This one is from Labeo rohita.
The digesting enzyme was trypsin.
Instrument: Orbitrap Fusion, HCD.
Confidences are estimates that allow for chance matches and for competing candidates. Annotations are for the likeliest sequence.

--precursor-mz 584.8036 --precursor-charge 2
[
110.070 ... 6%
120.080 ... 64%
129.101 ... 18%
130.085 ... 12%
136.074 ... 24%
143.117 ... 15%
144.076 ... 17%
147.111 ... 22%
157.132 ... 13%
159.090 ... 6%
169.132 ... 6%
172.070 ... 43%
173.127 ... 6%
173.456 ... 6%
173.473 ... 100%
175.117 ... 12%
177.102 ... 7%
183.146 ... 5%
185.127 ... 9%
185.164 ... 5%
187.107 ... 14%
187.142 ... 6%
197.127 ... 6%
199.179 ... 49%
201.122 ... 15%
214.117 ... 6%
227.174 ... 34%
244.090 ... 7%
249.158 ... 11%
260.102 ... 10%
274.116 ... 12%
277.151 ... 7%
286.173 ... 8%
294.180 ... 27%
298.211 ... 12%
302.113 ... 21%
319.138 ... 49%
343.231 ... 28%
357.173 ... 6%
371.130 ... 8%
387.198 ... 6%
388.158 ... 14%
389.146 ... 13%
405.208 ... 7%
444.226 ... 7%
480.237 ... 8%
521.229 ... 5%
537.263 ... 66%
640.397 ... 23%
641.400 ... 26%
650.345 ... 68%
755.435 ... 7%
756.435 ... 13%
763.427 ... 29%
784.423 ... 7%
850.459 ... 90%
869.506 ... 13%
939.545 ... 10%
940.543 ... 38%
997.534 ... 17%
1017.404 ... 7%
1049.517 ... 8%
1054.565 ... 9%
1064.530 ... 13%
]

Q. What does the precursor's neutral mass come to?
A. Computed: 1167.593 Da. Method: (m/z − 1.00728) × 2.

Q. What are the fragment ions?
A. [(147.111, "y1+"), (294.180, "y2+"), (480.237, "y4+"), (537.263, "y5+"), (650.345, "y6+"), (763.427, "y7+"), (850.459, "y8+"), (997.534, "y9+"), (172.070, "b2+"), (319.138, "b3+"), (129.101, "y1-H2O+"), (130.085, "y1-NH3+"), (277.151, "y2-NH3+"), (405.208, "y3-H2O+"), (302.113, "b3-NH3+"), (388.158, "b4-H2O+"), (389.146, "b4-NH3+"), (144.076, "a2+"), (173.127, "int. SI-CO"), (199.179, "int. II-CO"), (201.122, "int. SI"), (227.174, "int. II"), (244.090, "int. GGE"), (357.173, "int. IGGE"), (120.080, "Imm-F")]

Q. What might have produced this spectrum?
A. NGFSIIGGEFK (0.99)

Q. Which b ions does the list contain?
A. b2 and b3.

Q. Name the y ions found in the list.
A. y1, y2, y4, y5, y6, y7, y8 and y9.

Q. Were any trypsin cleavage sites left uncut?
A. No missed sites.